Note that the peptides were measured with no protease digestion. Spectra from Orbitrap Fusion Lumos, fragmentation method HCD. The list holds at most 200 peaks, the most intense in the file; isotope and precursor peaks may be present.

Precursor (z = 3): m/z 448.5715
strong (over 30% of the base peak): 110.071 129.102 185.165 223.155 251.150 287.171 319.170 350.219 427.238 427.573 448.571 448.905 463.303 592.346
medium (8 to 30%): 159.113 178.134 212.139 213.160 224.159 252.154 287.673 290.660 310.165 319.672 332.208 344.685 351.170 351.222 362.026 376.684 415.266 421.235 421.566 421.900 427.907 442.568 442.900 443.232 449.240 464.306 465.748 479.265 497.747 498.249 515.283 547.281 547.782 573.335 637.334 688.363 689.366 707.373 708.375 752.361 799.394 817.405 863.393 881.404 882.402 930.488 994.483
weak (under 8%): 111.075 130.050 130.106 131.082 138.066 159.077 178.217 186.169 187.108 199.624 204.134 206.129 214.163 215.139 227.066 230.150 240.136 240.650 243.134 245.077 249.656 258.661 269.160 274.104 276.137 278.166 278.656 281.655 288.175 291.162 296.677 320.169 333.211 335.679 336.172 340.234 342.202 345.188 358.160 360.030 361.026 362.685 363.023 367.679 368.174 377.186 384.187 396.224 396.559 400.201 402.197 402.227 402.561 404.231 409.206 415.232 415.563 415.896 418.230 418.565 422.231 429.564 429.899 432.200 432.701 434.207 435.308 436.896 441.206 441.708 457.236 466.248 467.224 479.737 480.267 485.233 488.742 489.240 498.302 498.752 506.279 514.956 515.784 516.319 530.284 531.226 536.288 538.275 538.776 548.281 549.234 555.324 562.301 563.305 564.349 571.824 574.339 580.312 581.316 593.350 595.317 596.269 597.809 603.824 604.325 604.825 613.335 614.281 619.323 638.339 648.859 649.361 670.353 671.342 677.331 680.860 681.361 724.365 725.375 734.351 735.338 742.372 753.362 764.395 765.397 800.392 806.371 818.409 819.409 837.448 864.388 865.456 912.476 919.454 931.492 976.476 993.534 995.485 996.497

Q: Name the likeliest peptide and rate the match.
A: HIVLEDGTKM[+15.9949]KG, probability 99%

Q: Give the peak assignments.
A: 110.071 is Imm-H | 111.075 is Imm-H M+1 | 131.082 is internal GT-CO | 159.077 is internal GT | 185.165 is internal IV-CO | 186.169 is internal IV-CO M+1 | 187.108 is y2-NH3+ | 204.134 is y2+ | 212.139 is internal TK-H2O | 213.160 is internal IV | 214.163 is internal IV M+1 | 215.139 is internal LE-CO | 223.155 is a2+ | 224.159 is a2+ M+1 | 227.066 is internal ED-H2O | 230.150 is internal TK | 240.136 is y4++ | 243.134 is internal LE | 245.077 is internal ED | 251.150 is b2+ | 252.154 is b2+ M+1 | 258.661 is y5-CH4SO++ | 274.104 is internal DGT | 276.137 is internal KM[+15.9949] | 281.655 is y5-H2O++ | 287.171 is y3-CH4SO+ | 288.175 is y3-CH4SO+ M+1 | 290.660 is y5++ | 291.162 is y5++ M+1 | 296.677 is b5++ | 310.165 is y6-H2O++ | 319.170 is y6++ | 319.672 is y6++ M+1 | 332.208 is b3-H2O+ | 333.211 is b3-H2O+ M+1 | 342.202 is internal VLE | 344.685 is y7-CH4SO++ | 345.188 is y7-CH4SO++ M+1 | 350.219 is b3+ | 351.170 is y3+ | 351.222 is b3+ M+1 | 358.160 is internal LED | 367.679 is y7-H2O++ | 368.174 is y7-NH3++ | 376.684 is y7++ | 377.186 is internal TKM[+15.9949] | 402.197 is internal DGTK | 404.231 is internal KM[+15.9949]K | 409.206 is y8-CH4SO++ | 415.266 is y4-CH4SO+ | 427.238 is precursor-CH4SO+++ | 427.573 is precursor-CH4SO+++ M+1 | 427.907 is precursor-CH4SO+++ M+2 | 432.200 is y8-H2O++ | 432.701 is y8-H2O++ M+1 | 434.207 is internal GTKM[+15.9949] | 435.308 is a4+ | 441.206 is y8++ | 441.708 is y8++ M+1 | 442.568 is precursor-H2O+++ | 442.900 is precursor-NH3+++ | 443.232 is precursor-NH3+++ M+1 | 448.571 is precursor+++ | 448.905 is precursor+++ M+1 | 449.240 is precursor+++ M+2 | 463.303 is b4+ | 464.306 is b4+ M+1 | 465.748 is y9-CH4SO++ | 466.248 is y9-CH4SO++ M+1 | 479.265 is y4+ | 480.267 is y4+ M+1 | 488.742 is y9-H2O++ | 489.240 is y9-H2O++ M+1 | 497.747 is y9++ | 498.249 is y9++ M+1 | 498.752 is y9++ M+2 | 515.283 is y10-CH4SO++ | 515.784 is y10-CH4SO++ M+1 | 538.275 is y10-H2O++ | 538.776 is y10-H2O++ M+1 | 547.281 is y10++ | 547.782 is y10++ M+1 | 548.281 is y10++ M+2 | 562.301 is y5-H2O+ | 563.305 is y5-H2O+ M+1 | 564.349 is a5+ | 571.824 is y11-CH4SO++ | 573.335 is y6-CH4SO+ | 574.339 is y6-CH4SO+ M+1 | 580.312 is y5+ | 581.316 is y5+ M+1 | 592.346 is b5+ | 593.350 is b5+ M+1 | 603.824 is y11++ | 604.325 is y11++ M+1 | 604.825 is y11++ M+2 | 619.323 is y6-H2O+ | 637.334 is y6+ | 638.339 is y6+ M+1 | 688.363 is y7-CH4SO+ | 689.366 is y7-CH4SO+ M+1 | 707.373 is b6+ | 708.375 is b6+ M+1 | 734.351 is y7-H2O+ | 735.338 is y7-NH3+ | 752.361 is y7+ | 753.362 is y7+ M+1 | 764.395 is b7+ | 765.397 is b7+ M+1 | 817.405 is y8-CH4SO+ | 818.409 is y8-CH4SO+ M+1 | 819.409 is y8-CH4SO+ M+2 | 863.393 is y8-H2O+ | 881.404 is y8+ | 882.402 is y8+ M+1 | 930.488 is y9-CH4SO+ | 931.492 is y9-CH4SO+ M+1 | 976.476 is y9-H2O+ | 993.534 is b9+ | 994.483 is y9+ | 995.485 is y9+ M+1